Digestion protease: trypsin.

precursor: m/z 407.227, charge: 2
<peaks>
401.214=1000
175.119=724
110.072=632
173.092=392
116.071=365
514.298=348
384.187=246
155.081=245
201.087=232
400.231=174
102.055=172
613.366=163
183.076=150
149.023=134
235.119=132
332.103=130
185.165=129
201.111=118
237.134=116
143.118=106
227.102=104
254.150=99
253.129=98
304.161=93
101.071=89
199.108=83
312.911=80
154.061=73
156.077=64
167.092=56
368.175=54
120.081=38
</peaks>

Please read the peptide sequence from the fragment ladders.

Precursor m/z 407.227, charge 2+, neutral mass 812.439 Da.

y ladder (C-terminus first), start = water + proton (19.018):
y1 175.119: +156.101 = R
y2 304.161: +129.042 = perhaps E
y3 401.214: +97.053 = P
y4 514.298: +113.084 = L/I
y5 613.366: +99.068 = V
Remaining mass between the last y ion and MH+: 200.08 = a gap, perhaps A + E

Combined: [200.08 Da]VLP[129.042 Da]R. These steps give only the mass of each gap. I and L are not distinguished.

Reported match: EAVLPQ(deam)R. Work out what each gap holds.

EA accounts for the 200.08 gap (calc. 200.080).
Q(deam) accounts for the 129.042 gap (calc. 129.043).
The whole peptide comes to 812.439 Da, against 812.439 measured.

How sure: high
Labelled peaks: 175.12 y1 +R | 304.16 y2 +Q(deam) | 401.21 y3 +P | 514.30 y4 +L | 613.37 y5 +V | 201.09 b2 +EA | 384.19 y3-NH3 | 183.08 b2-H2O | 102.06 a1 | 173.09 a2 | 199.11 int(PQ(deam)-CO) | 227.10 int(PQ(deam))